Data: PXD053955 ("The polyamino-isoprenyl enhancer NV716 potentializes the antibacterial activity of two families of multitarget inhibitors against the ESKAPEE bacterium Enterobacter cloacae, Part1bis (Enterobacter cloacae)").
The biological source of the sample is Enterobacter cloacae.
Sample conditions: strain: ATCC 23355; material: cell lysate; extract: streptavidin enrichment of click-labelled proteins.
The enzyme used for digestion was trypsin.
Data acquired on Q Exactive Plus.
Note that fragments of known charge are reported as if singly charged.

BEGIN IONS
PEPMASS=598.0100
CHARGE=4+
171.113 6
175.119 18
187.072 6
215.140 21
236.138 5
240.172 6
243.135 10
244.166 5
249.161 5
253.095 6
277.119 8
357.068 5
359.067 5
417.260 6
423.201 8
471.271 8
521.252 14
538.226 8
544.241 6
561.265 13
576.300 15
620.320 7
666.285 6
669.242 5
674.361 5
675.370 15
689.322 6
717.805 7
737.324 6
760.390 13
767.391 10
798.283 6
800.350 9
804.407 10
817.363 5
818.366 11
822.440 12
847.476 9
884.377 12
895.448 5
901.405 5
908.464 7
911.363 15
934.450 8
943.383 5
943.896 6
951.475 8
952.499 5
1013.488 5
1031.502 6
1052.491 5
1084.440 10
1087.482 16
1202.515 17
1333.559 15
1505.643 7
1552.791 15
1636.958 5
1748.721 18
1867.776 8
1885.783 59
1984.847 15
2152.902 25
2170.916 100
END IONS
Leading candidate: (cam)-IGEVHDGAATMDWMEQEQER [0.10]; or IGEVH(cam)DGAATMDWMEQEQER [0.05]; or IGEVHDGAATMDWM(cam)EQEQER [0.05]; or IGEVHDGAATM(cam)DWMEQEQER [0.05]; or another sequence or form [0.75]
The fragments leave the site open.
Observed mass: 2388.011 Da
Peak labels under the best match: b1 = 171.11 | y1 = 175.12 | y4-NH3 = 544.24 | y4 = 561.27 | y5 = 689.32 | y6-H2O = 800.35 | y6 = 818.37